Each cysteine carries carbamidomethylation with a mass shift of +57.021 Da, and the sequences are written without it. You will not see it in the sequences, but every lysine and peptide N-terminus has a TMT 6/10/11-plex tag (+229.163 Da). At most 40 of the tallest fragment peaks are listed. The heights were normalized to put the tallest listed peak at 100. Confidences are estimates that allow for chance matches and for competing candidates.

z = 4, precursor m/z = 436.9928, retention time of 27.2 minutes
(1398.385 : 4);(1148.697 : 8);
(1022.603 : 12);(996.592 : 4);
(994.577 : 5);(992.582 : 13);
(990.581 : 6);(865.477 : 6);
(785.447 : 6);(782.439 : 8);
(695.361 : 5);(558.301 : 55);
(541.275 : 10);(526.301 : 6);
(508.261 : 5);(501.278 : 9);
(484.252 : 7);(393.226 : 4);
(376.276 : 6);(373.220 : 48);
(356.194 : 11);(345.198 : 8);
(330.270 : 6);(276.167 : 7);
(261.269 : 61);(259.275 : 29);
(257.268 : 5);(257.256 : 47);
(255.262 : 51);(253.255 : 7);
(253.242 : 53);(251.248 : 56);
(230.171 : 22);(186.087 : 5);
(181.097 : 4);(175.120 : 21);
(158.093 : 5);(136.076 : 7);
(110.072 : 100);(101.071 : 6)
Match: DYKGQHGQPTR
Estimated probability: 0.99
Molecular formula: C70[13C]8H123N21[15N]2O22
Theoretical neutral mass: 1743.9422 Da
Share of listed intensity explained: 45%
Protein match: Uncharacterized protein (MGAL_10B032242, A0A8B6H2U4)
Residues: 316-326
Protein's organism: Mytilus galloprovincialis
Fragment matches:
Q immonium: 101.07
H immonium: 110.07
Y immonium: 136.08
y1-17: 158.09
y1: 175.12
int GQ: 186.09
whole tag: 230.17
y2: 276.17
b1: 345.20
y3-17: 356.19
y3: 373.22
y4-17: 484.25
y4: 501.28
b2: 508.26
y5-17: 541.28
y5: 558.30
y6: 695.36

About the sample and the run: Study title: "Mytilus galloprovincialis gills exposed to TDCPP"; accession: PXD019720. Material from Mytilus galloprovincialis was analysed. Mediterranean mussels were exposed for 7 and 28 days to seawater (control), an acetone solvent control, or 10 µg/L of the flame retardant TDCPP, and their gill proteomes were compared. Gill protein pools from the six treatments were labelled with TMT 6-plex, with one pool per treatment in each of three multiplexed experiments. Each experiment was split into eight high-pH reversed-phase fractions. Sample details: run type: fraction series; material: gills; mixed conditions: control, solvent control (acetone) and TDCPP 10 µg/L at 7 and 28 days; extract: high pH reversed-phase peptide fraction; fraction: fraction 4. Digestion of the proteins employed trypsin. Analysis was carried out on LTQ Orbitrap Elite.